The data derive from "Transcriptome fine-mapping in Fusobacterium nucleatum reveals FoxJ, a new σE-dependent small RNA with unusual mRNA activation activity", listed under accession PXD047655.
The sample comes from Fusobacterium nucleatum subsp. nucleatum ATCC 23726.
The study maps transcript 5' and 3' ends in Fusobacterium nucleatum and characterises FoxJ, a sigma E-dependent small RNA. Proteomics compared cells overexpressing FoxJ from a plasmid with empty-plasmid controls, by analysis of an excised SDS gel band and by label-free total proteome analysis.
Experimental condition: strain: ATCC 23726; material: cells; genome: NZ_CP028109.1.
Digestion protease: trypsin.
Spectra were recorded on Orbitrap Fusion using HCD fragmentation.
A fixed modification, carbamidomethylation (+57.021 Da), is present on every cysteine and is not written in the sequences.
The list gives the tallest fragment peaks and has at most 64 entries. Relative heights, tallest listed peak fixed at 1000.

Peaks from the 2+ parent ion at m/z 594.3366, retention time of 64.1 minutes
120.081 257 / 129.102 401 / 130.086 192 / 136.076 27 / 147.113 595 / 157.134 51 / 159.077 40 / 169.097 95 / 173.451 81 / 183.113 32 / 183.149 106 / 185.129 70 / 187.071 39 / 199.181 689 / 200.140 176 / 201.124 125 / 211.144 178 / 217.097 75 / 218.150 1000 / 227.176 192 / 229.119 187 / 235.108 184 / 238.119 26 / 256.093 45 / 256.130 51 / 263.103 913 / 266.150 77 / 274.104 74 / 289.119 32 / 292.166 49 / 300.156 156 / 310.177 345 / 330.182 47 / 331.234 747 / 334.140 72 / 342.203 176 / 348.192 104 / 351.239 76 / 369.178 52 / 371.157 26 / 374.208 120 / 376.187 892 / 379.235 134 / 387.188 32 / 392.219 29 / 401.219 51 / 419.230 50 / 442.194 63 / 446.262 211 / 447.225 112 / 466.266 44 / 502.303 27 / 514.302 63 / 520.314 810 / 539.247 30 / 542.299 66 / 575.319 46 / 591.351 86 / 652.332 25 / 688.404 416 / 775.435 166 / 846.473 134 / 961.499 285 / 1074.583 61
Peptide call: ILDASPAPIYK
Conf.: confident, 99%
Next best: none
Formula: C56H90N12O16
Matched intensity: 46%
Precursor neutral mass: 1186.659 Da
Order not fixed by the main ion series: P8-I9
Ion assignments:
120.081 257 "?" / 129.102 401 "y1-H2O" / 130.086 192 "y1-NH3" / 136.076 27 "immonium Y" / 147.113 595 "y1" / 157.134 51 "?" / 159.077 40 "?" / 169.097 95 "?" / 173.451 81 "?" / 183.113 32 "?" / 183.149 106 "?" / 185.129 70 "?" / 187.071 39 "?" / 199.181 689 "a2" / 200.140 176 "?" / 201.124 125 "?" / 211.144 178 "?" / 217.097 75 "?" / 218.150 1000 "?" / 227.176 192 "b2" / 229.119 187 "?" / 235.108 184 "?" / 238.119 26 "ASP-H2O internal" / 256.093 45 "DAS-H2O internal" / 256.130 51 "ASP internal" / 263.103 913 "?" / 266.150 77 "PAP internal" / 274.104 74 "DAS internal" / 289.119 32 "?" / 292.166 49 "y2-H2O" / 300.156 156 "LDA internal" / 310.177 345 "y2" / 330.182 47 "?" / 331.234 747 "?" / 334.140 72 "?" / 342.203 176 "b3" / 348.192 104 "?" / 351.239 76 "?" / 369.178 52 "?" / 371.157 26 "DASP internal" / 374.208 120 "PIY internal" / 376.187 892 "?" / 379.235 134 "PAPI internal" / 387.188 32 "LDAS internal" / 392.219 29 "?" / 401.219 51 "?" / 419.230 50 "?" / 442.194 63 "?" / 446.262 211 "?" / 447.225 112 "?" / 466.266 44 "?" / 502.303 27 "y4-H2O" / 514.302 63 "?" / 520.314 810 "y4" / 539.247 30 "?" / 542.299 66 "PAPIY internal" / 575.319 46 "?" / 591.351 86 "y5" / 652.332 25 "?" / 688.404 416 "y6" / 775.435 166 "y7" / 846.473 134 "y8" / 961.499 285 "y9" / 1074.583 61 "y10"